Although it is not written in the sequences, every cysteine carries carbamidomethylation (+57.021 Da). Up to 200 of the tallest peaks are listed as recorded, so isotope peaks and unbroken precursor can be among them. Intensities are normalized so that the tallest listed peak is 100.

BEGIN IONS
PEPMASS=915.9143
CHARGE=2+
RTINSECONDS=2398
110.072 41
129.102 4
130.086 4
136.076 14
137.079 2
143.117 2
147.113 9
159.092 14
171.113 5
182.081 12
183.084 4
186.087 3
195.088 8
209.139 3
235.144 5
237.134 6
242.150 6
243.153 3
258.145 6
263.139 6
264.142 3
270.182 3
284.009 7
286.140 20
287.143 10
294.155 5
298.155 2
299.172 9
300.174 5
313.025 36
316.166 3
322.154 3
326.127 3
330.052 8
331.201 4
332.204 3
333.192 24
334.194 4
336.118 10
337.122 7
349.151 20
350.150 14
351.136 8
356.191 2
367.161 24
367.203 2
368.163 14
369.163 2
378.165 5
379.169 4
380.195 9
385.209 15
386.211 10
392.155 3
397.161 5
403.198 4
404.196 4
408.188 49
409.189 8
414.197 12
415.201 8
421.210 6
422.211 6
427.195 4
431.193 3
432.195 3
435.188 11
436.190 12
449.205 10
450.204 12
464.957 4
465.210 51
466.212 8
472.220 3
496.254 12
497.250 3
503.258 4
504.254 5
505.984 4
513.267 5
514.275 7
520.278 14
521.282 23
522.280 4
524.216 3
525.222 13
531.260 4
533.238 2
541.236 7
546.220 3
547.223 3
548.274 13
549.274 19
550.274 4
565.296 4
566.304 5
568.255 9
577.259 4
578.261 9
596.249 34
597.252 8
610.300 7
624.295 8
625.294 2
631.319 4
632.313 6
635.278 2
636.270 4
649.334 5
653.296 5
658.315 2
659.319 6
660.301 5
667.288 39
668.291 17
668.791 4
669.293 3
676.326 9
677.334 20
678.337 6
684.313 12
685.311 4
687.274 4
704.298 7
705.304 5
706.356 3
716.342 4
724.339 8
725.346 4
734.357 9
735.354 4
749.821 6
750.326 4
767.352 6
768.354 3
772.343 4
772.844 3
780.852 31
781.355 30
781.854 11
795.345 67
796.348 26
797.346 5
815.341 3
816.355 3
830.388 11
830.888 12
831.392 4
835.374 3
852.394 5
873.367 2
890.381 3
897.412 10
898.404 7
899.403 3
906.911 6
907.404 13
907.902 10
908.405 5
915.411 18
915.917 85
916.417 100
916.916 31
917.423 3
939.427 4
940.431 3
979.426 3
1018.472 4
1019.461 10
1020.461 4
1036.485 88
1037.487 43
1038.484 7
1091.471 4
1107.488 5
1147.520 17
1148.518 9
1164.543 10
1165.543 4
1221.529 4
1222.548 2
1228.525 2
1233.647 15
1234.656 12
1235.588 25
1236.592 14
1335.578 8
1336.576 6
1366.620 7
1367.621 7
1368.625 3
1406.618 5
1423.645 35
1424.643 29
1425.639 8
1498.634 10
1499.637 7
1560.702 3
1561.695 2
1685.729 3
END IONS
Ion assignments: 147.113 (y1), 333.192 (y2), 496.254 (y3), 610.300 (y4), 724.339 (y5), 852.394 (y6), 939.427 (y7), 1036.485 (y8), 1164.543 (y9), 1235.588 (y10), 1366.620 (y11), 1423.645 (y12), 1560.702 (y13), 780.852 (y13^2), 830.388 (y14^2), 408.188 (b3), 465.210 (b4), 596.249 (b5), 667.288 (b6), 795.345 (b7), 979.426 (b9), 1107.488 (b10), 1221.529 (b11), 1335.578 (b12), 1498.634 (b13), 749.821 (b13^2), 129.102 (y1-18), 130.086 (y1-17), 316.166 (y2-17), 835.374 (y6-17), 1018.472 (y8-18), 1019.461 (y8-17), 1147.520 (y9-17), 1406.618 (y12-17), 772.343 (y13-17^2), 380.195 (a3), 568.255 (a5), 767.352 (a7), 906.911 (prec-18^2), 907.404 (prec-17^2), 915.917 (prec^2), 195.088 (internal HG), 209.139 (internal VH-28), 237.134 (internal VH), 294.155 (internal VHG), 322.154 (internal YW-28), 326.127 (internal HGM), 350.150 (internal YW), 392.155 (internal NNY), 427.195 (internal PSQN), 541.236 (internal PSQNN), 704.298 (internal PSQNNY), 110.072 (imm. H), 136.076 (imm. Y), 159.092 (imm. W), 137.079 (imm. Y 13C), 334.194 (y2 13C), 409.189 (b3 13C), 466.212 (b4 13C), 597.252 (b5 13C), 668.291 (b6 13C), 669.293 (b6 13C2), 705.304 (internal PSQNNY 13C), 725.346 (y5 13C), 750.326 (b13^2 13C), 768.354 (a7 13C), 772.844 (y13-17^2 13C), 781.355 (y13^2 13C), 781.854 (y13^2 13C2), 796.348 (b7 13C), 797.346 (b7 13C2), 830.888 (y14^2 13C), 831.392 (y14^2 13C2), 907.902 (prec-17^2 13C), 908.405 (prec-17^2 13C2), 916.417 (prec^2 13C), 916.916 (prec^2 13C2), 917.423 (prec^2 13C3), 940.431 (y7 13C), 1020.461 (y8-17 13C), 1037.487 (y8 13C), 1038.484 (y8 13C2), 1148.518 (y9-17 13C), 1165.543 (y9 13C), 1236.592 (y10 13C), 1336.576 (b12 13C), 1367.621 (y11 13C), 1368.625 (y11 13C2), 1424.643 (y12 13C), 1425.639 (y12 13C2), 1499.637 (b13 13C), 1561.695 (y13 13C)
Top hit: [Acetyl]-EVHGMAQPSQNNYWK
Conf.: secure
Calculated monoisotopic mass: 1829.8155 Da
Mass error: -0.8 ppm
Intensity explained: 64%
Backbone bonds with an ion: 14 of 14
Protein match: Stromal cell-derived factor 2 (SDF2, Q99470)
Position in protein: 175-189
Species: Homo sapiens
Neutral mass: 1829.814 Da

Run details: Source species: Homo sapiens. Proteins were digested with trypsin. Dissociation method: HCD.